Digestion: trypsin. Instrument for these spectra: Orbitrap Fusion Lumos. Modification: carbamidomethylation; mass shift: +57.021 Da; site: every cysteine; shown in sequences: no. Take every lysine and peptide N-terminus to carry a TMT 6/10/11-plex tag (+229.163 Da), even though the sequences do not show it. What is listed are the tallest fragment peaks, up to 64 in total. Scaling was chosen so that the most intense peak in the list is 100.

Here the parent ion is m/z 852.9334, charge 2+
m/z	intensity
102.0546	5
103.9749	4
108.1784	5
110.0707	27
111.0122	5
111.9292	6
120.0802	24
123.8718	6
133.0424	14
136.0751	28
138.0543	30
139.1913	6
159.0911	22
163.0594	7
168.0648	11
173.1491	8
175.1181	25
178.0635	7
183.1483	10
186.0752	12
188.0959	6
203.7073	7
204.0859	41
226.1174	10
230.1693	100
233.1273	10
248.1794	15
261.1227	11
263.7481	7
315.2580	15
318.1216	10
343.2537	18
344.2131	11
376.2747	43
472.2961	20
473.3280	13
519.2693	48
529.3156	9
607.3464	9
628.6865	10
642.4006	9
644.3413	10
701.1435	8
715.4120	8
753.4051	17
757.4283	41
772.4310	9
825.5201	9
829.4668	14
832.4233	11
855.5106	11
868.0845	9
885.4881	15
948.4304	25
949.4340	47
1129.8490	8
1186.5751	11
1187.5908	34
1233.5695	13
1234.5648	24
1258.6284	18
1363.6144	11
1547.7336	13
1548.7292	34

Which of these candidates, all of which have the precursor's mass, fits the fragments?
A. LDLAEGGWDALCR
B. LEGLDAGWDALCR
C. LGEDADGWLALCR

(B)

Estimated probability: 0.99
Peaks accounted for: 102.05 = immonium E, 133.04 = immonium C(cam), 159.09 = immonium W, 175.12 = y1, 230.17 = intact tag, 315.26 = a1, 318.12 = y2-NH3, 343.25 = b1, 472.30 = b2, 519.27 = y4, 529.32 = b3, 642.40 = b4, 757.43 = b5, 885.49 = b7, 948.43 = y8, 1186.58 = b9, 1233.57 = y11